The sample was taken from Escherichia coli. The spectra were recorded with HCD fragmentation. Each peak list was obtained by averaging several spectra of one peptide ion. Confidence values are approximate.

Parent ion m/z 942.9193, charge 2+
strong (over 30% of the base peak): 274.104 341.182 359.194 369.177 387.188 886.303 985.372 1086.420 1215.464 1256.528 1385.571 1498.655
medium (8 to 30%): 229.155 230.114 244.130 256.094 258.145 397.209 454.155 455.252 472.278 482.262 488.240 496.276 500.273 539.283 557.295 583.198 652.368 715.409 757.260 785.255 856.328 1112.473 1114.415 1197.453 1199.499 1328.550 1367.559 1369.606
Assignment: ESGLLGLTEVTSDC(gsh)R, probability 99%
Formula: C74H125N21O32S2
Explained intensity: 68%
Taxon: Escherichia coli
Order taken from the database: E1-G3, S12-D13, C14-R15
Fragment ions: 256.094 b3-H2O | 258.145 internal-SGL | 274.104 b3 | 359.194 a4 | 369.177 b4-H2O | 387.188 b4 | 472.278 a5 | 482.262 b5-H2O | 500.273 b5 | 539.283 b6-H2O | 557.295 b6 | 583.198 y2 | 652.368 b7-H2O | 785.255 y4 | 886.303 y5 | 985.372 y6 | 1114.415 y7 | 1197.453 y8-H2O | 1215.464 y8 | 1328.550 y9 | 1367.559 y10-H2O | 1385.571 y10 | 1498.655 y11